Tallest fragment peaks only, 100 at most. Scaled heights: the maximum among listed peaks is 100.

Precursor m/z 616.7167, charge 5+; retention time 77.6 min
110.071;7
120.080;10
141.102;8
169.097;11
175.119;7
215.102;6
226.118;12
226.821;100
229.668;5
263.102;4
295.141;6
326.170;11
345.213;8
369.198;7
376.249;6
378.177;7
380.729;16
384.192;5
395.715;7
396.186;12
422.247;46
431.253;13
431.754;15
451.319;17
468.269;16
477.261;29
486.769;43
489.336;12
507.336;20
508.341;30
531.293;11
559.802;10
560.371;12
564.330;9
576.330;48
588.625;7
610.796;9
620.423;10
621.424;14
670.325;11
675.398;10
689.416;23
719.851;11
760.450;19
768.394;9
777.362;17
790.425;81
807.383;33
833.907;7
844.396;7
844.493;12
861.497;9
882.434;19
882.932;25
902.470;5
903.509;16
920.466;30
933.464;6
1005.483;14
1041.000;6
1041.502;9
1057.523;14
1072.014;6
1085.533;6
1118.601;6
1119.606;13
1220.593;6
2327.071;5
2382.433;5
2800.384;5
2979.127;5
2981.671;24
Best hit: (tmtpro)-GDVVDLPAGSTPLDFAYHIHSDVGHR, 99%
Monoisotopic mass: 3078.5484 Da; Error: -0.4 ppm; Intensity explained: 40%; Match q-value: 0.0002
Fragment annotation: 790.425 (b5); 576.330 (b3); 807.383 (y7); 920.466 (y8); 477.261 (b2); 882.932 (y15++ isotope); 882.434 (y15++); 777.362 (y13++); 468.269 (y4); 903.509 (b6); 1057.523 (y9); 226.118 (PAG internal); 719.851 (y12++); 670.325 (y6); 326.170 (DLP internal); 120.080 (imm(F)); 675.398 (b4); 610.796 (y10++); 110.071 (imm(H)); 175.119 (y1); 833.907 (y14++); 588.625 (y15+++); 369.198 (y3); 1220.593 (y10)

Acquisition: The proteins were cleaved with trypsin. Spectra from Orbitrap Fusion Lumos.